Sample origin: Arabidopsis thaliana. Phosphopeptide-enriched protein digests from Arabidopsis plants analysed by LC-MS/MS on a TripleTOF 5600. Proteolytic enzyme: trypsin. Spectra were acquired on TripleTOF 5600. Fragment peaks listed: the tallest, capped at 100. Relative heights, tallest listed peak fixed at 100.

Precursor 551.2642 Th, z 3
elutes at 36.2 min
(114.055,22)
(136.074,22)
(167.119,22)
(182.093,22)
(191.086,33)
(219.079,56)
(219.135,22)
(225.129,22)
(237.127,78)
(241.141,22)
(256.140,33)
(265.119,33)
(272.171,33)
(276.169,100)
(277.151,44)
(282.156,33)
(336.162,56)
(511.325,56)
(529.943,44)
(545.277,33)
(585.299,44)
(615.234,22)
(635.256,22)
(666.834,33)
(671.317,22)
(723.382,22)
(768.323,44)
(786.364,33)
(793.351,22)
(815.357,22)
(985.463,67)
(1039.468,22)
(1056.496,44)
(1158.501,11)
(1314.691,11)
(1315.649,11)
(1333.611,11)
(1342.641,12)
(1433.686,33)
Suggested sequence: M[Oxidation]ATYLASLNHEETR
Match probability: 99%
PTMs: oxidation on M1; Bonds covered: 7 of 13; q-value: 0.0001; Observed mass: 1650.771 Da; Residues the ladder does not order: M1-A2, S7-N9, H10-E12, T13-R14
Labelled peaks:
276.169,y2
671.317,y5
336.162,y5²⁺
985.463,y8
1056.496,y9
585.299,y10²⁺
666.834,y11²⁺
1433.686,y12
219.079,b2
768.323,y6-NH3
1039.468,y9-NH3
1315.649,y11-NH3
191.086,a2
265.119,int(TY)
136.074,imm(Y)